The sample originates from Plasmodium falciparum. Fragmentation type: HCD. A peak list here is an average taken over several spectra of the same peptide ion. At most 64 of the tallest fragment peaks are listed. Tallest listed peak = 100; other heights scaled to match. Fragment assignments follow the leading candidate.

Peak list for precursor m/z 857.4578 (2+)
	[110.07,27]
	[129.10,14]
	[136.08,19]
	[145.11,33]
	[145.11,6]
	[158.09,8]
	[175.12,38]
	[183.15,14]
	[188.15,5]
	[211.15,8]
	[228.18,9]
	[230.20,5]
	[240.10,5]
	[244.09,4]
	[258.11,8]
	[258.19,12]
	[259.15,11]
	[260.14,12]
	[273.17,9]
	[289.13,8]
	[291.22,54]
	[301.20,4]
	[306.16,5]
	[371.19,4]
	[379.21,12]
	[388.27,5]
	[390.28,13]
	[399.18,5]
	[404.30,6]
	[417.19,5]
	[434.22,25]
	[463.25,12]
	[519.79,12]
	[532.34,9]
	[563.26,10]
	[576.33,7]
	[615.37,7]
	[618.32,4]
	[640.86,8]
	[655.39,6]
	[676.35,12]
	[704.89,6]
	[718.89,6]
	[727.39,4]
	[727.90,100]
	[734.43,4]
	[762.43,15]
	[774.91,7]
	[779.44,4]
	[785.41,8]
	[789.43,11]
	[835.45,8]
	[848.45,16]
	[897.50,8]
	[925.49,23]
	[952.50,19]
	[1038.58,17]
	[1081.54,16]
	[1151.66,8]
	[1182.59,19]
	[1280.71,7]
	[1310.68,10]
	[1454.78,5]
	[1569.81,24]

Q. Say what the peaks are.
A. y10²⁺ (727.90) | y1 (175.12) | tag ion (145.11) | y3 (434.22) | b5 (925.49) | y7 (952.50) | Y immonium (136.08) | y9 (1182.59) | b6 (1038.58) | y8 (1081.54) | precursor-H2O²⁺ (848.45) | b4 (762.43) | y5 (676.35) | b6²⁺ (519.79) | b1 (260.14) | b5²⁺ (463.25) | y6 (789.43) | y4 (563.26) | b2 (532.34) | y1-NH3 (158.09) | b7 (1151.66) | b8²⁺ (640.86) | y2-NH3 (289.13) | int(EQ) (258.11) | a5 (897.50) | b8 (1280.71) | b7²⁺ (576.33) | b3-H2O (615.37) | b9²⁺ (704.89) | y10-H2O²⁺ (718.89) | y2 (306.16) | y10 (1454.78) | y3-NH3 (417.19) | int(EQ-H2O) (240.10) | a4 (734.43) | int(LEQ) (371.19)

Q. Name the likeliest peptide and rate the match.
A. (+144.10)-DK(+144.10)TEYILEQMR (99%)

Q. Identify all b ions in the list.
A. b1, b2, b4, b5, b6, b7, b8 and b9.